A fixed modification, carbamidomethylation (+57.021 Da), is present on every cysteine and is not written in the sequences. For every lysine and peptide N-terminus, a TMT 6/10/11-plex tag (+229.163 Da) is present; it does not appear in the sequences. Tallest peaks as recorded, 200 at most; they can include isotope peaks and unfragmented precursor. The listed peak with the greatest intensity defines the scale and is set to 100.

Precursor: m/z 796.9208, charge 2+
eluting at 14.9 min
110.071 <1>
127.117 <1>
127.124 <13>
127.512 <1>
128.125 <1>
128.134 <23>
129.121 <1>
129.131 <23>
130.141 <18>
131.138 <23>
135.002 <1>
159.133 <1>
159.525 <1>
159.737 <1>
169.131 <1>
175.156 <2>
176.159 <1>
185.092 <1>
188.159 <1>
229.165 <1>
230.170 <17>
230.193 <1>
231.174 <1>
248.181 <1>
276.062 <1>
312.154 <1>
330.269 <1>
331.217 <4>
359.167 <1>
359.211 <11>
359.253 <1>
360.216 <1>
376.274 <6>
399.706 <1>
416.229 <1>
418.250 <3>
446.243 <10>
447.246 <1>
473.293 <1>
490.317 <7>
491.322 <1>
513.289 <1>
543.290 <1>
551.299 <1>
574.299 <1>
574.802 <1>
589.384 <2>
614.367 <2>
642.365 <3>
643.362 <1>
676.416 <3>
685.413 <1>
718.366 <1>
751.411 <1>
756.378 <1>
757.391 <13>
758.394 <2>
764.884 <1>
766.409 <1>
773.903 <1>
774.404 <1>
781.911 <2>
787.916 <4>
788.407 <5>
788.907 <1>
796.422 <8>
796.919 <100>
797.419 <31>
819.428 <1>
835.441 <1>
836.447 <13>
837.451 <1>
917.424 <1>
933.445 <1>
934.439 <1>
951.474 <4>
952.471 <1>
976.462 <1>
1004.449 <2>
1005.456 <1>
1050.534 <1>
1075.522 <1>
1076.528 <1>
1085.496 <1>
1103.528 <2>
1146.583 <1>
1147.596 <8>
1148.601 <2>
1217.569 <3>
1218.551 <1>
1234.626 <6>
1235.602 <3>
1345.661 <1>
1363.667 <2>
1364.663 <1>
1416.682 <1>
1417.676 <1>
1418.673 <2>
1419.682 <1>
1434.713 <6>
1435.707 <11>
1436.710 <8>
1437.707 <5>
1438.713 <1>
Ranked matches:
- ESPVDCSVNK, probability 0.99
PTMs: only the fixed ones
Calculated monoisotopic mass: 1591.8282 Da
Precursor error: -0.7 ppm
Bonds covered: 9 of 9
Measured neutral mass: 1591.827 Da
Stretches of unproven order: none
Annotation: 127.12 reporter, 128.13 reporter, 128.13 reporter, 129.13 reporter, 130.14 reporter, 131.14 reporter, 185.09 int SP, 230.17 cleaved tag, 231.17 cleaved tag iso1, 276.06 int DC, 312.15 int PVD, 331.22 a1, 359.21 b1, 360.22 b1 iso1, 376.27 y1, 418.25 a2, 446.24 b2, 447.25 b2 iso1, 473.29 y2-NH3, 490.32 y2, 491.32 y2 iso1, 543.29 b3, 574.30 y8^2, 574.80 y8^2 iso1, 589.38 y3, 614.37 a4, 642.37 b4, 643.36 b4 iso1, 676.42 y4, 757.39 b5, 758.39 b5 iso1, 787.92 parent-H2O^2, 788.41 parent-NH3^2, 788.91 parent-NH3^2 iso1, 796.92 parent^2, 797.42 parent^2 iso1, 819.43 y5-NH3, 836.45 y5, 837.45 y5 iso1, 917.42 b6, 934.44 y6-NH3, 951.47 y6, 952.47 y6 iso1, 976.46 a7, 1004.45 b7, 1005.46 b7 iso1, 1050.53 y7, 1075.52 a8, 1076.53 a8 iso1, 1103.53 b8, 1147.60 y8, 1148.60 y8 iso1, 1217.57 b9, 1234.63 y9

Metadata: In terms of species, the sample is from Gallus gallus. Conditions of this sample: strain: specific-pathogen-free chicken; material: bursa of Fabricius; fraction: 5. Peptides were produced with trypsin as the protease. Which instrument and fragmentation? Q Exactive Plus and HCD.